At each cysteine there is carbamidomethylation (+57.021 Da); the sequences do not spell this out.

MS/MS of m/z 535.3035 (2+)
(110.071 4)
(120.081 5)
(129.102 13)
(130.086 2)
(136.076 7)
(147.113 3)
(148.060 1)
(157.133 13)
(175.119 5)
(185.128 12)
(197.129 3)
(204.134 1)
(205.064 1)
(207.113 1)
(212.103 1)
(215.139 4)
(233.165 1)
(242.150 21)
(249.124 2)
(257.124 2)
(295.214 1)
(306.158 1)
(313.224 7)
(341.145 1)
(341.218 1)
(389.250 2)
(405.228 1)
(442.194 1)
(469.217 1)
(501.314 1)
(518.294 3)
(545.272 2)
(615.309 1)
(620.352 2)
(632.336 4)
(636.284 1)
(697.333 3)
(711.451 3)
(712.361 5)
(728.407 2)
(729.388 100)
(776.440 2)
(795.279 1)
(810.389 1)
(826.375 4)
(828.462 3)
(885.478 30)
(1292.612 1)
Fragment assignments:
157.13  a2
175.12  y1
185.13  b2
197.13  internal VP
212.10  internal PN
215.14  internal TL
242.15  b3
313.22  a4
341.15  internal PNE
341.22  b4
389.25  y3
442.19  internal PNET
518.29  y4
615.31  y5-NH3
632.34  y5
712.36  y6-NH3
729.39  y6
828.46  y7
885.48  y8
Candidate sequences:
1. ALGVPNETLR (near certain, 99%)
Chemical formula: C46H80N14O15
Calculated monoisotopic mass: 1068.5928 Da
Intensity explained: 75%
Bonds covered: 7 of 9
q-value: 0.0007
Precursor neutral mass: 1068.592 Da

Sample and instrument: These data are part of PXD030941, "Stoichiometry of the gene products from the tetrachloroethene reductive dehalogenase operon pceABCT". Proteolysis: trypsin. Acquired on Orbitrap Exploris 480.